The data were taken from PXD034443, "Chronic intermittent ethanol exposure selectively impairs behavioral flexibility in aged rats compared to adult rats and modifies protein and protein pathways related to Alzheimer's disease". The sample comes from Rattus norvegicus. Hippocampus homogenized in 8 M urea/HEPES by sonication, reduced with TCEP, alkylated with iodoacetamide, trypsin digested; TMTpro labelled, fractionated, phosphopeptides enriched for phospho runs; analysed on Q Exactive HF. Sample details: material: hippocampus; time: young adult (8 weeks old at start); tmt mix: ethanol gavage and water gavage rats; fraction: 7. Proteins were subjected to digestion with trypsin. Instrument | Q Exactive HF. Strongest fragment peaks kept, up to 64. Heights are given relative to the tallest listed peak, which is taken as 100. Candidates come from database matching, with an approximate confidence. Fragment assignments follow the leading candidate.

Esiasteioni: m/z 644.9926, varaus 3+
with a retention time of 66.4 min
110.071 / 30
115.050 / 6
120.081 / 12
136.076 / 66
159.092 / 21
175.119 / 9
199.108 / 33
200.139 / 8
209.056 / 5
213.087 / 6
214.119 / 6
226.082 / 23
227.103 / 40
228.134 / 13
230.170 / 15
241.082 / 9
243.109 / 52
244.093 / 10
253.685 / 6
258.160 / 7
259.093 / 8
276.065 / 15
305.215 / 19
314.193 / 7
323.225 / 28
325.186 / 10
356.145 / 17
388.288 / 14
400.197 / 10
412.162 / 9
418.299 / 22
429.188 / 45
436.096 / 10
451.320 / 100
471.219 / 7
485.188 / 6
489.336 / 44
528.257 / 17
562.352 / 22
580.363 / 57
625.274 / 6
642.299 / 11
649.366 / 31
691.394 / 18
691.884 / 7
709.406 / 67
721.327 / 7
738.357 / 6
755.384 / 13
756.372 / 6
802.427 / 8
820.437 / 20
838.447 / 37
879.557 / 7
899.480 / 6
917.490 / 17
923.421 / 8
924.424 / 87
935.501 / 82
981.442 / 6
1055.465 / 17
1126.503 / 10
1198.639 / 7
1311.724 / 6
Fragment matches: y1 at 451.320, y2 at 580.363, y3 at 709.406, y4 at 838.447, y5 at 935.501, b2 at 243.109, b3 at 429.188, b4 at 528.257, b5 at 642.299, b6 at 755.384, y2-18 at 562.352, y3-18 at 691.394, y4-18 at 820.437, y5-18 at 917.490, b2-17 at 226.082, b3-17 at 412.162, b5-17 at 625.274, b6-17 at 738.357, b8-17 at 981.442, int. EP-28 at 199.108, int. NL-28 at 200.139, int. VN at 214.119, int. EP at 227.103, int. NL at 228.134, int. EE-18 at 241.082, int. NE at 244.093, int. EE at 259.093, int. EPE at 356.145, int. WVN at 400.197, int. NLNE at 471.219, int. EPEE at 485.188, Imm-W at 159.092, cleaved tag at 305.215
Proposed peptides:
- NQWVNLNEPEEEK(tmtpro) (99%)
Mods: a TMTpro tag on K13
Calculated monoisotopic mass: 1931.9550 Da
Bond coverage: 10 of 12
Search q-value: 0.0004
Precursor neutral mass: 1931.956 Da
Order taken from the database: N1-Q2, N7-E8